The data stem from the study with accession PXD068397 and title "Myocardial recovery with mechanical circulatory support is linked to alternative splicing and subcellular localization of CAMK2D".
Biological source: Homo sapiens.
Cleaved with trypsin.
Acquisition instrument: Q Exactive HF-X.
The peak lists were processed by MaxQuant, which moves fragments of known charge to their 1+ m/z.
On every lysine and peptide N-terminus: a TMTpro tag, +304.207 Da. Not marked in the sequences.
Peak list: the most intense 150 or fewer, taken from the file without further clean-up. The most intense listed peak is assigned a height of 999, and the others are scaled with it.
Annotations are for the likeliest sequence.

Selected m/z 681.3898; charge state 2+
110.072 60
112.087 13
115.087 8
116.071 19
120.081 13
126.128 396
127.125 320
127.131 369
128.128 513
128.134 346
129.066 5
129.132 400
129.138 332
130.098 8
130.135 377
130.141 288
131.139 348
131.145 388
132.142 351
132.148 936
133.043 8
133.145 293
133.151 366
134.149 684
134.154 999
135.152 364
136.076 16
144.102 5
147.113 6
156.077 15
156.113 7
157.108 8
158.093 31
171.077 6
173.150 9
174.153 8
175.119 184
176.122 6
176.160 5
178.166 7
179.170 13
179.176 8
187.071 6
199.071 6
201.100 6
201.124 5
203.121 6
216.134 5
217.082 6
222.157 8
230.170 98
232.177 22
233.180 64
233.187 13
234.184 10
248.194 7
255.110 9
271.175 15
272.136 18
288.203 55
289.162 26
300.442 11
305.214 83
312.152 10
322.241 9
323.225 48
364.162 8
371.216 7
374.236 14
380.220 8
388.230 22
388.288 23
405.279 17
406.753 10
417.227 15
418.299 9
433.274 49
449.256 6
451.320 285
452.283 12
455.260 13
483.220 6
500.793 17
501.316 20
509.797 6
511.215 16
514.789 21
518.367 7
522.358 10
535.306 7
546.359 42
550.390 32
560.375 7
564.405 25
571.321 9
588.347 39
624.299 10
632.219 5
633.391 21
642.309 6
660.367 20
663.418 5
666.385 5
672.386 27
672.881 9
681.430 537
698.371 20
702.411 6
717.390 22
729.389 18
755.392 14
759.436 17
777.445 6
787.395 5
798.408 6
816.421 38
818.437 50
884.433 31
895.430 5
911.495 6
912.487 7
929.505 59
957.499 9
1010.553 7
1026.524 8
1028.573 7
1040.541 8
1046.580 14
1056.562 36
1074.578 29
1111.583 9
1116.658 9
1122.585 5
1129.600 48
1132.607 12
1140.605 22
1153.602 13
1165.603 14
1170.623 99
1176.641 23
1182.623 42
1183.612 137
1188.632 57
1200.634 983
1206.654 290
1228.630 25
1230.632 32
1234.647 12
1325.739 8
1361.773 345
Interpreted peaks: 175.119 y1+; 288.203 y2+; 660.367 y6+; 729.389 y7+; 816.421 y8+; 929.505 y9+; 433.274 b1+; 546.359 b2+; 633.391 b3+; 702.411 b4+; 759.436 b5+; 1074.578 b8+; 157.108 y1-H2O+; 158.093 y1-NH3+; 271.175 y2-NH3+; 798.408 y8-H2O+; 911.495 y9-H2O+; 912.487 y9-NH3+; 1056.562 b8-H2O+; 1170.623 b9-NH3+; 405.279 a1+; 518.367 a2+; 1046.580 a8+; 672.386 precursor-H2O++; 1361.773 precursor+; 112.087 imm R-NH3; 305.214 intact tag; 126.128 reporter; 127.125 reporter; 127.131 reporter; 128.128 reporter; 128.134 reporter; 129.132 reporter; 129.138 reporter; 130.135 reporter; 130.141 reporter; 131.139 reporter; 131.145 reporter; 132.142 reporter; 132.148 reporter; 133.145 reporter; 133.151 reporter; 134.149 reporter; 134.154 reporter; 135.152 reporter; 176.122 y1+ isotope; 672.881 precursor-H2O++ isotope
Candidate sequences:
* QLSS[Dehydrated]GVSEIR - 80%